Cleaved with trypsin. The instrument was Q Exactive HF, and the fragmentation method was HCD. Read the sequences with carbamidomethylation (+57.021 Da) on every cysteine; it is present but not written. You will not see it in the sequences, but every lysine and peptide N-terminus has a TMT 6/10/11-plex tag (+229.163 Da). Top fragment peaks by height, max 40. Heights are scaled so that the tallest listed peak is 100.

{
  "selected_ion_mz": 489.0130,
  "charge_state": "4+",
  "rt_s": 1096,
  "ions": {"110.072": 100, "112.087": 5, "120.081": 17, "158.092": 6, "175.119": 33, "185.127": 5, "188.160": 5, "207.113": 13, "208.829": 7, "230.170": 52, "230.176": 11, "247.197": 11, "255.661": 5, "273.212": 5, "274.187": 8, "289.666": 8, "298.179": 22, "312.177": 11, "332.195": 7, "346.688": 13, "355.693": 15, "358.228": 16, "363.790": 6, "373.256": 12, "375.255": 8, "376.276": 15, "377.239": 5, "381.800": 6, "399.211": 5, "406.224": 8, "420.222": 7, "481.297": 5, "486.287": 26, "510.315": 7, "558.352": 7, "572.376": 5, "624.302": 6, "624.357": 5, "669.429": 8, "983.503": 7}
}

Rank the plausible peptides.
QQHSFIGSTNNHVVR
P(correct): 0.99
Runners-up: none in contention

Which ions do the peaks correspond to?
m/z 110.072: Imm-H
m/z 112.087: Imm-R-NH3
m/z 120.081: Imm-F
m/z 158.092: y(1)-NH3
m/z 175.119: y(1)
m/z 230.170: intact tag
m/z 255.661: y(4)++
m/z 274.187: y(2)
m/z 312.177: b(3)++
m/z 346.688: b(4)-H2O++
m/z 355.693: b(4)++
m/z 358.228: b(1)
m/z 373.256: y(3)
m/z 486.287: b(2)
m/z 510.315: y(4)
m/z 624.357: y(5)
m/z 983.503: y(9)

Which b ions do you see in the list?
b1, b2, b3 and b4.

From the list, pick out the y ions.
y1, y2, y3, y4, y5 and y9.

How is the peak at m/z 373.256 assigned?
The signal at m/z 373.256 is annotated y(3): the last 3 residues (VVR), charge 1+.

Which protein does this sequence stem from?
Plakophilin-4 (PKP4, Q99569), residues 176 to 190.